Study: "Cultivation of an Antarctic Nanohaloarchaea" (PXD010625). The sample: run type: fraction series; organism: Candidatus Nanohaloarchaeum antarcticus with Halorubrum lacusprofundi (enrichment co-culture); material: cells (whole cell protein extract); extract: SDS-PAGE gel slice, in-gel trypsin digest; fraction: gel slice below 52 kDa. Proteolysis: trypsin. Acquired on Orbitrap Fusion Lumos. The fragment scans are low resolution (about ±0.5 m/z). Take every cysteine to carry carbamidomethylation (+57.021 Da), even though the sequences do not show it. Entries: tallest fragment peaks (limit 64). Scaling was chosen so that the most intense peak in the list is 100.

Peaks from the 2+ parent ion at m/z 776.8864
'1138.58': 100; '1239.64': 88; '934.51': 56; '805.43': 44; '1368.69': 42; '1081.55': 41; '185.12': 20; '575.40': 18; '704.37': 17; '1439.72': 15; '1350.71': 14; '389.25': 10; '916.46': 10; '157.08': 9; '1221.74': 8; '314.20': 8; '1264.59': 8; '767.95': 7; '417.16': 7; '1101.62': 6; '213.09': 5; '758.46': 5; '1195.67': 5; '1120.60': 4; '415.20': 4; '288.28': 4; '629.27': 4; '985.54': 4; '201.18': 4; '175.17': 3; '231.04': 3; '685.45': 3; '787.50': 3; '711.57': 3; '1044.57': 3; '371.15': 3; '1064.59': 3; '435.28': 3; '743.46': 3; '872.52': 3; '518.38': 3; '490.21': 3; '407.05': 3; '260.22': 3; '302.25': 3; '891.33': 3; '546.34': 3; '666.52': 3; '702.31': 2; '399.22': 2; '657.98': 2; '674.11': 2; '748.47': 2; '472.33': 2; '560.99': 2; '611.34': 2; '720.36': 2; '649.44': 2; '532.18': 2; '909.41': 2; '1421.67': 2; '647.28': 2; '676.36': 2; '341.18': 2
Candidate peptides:
* LAETGFETEWTLR	confident
Modified residues: none | Molecular formula: C70H105N17O23 | Error: +0.9 ppm | Intensity explained: 81% | Stretches of unproven order: none
Matched peaks: 1138.58 y9, 1239.64 y10, 934.51 y7, 805.43 y6, 1368.69 y11, 1081.55 y8, 185.12 b2, 575.40 y4, 704.37 y5, 1439.72 y12, 1350.71 y11-H2O or a12, 389.25 y3, 916.46 y7-H2O, 157.08 a2 or y1-H2O, 1221.74 y10-H2O, 314.20 b3, 767.95 p-H2O^2, 1120.60 y9-H2O, 415.20 b4, 288.28 y2, 175.17 y1, 787.50 y6-H2O, 1064.59 y8-NH3, 748.47 b7, 472.33 b5, 1421.67 y12-H2O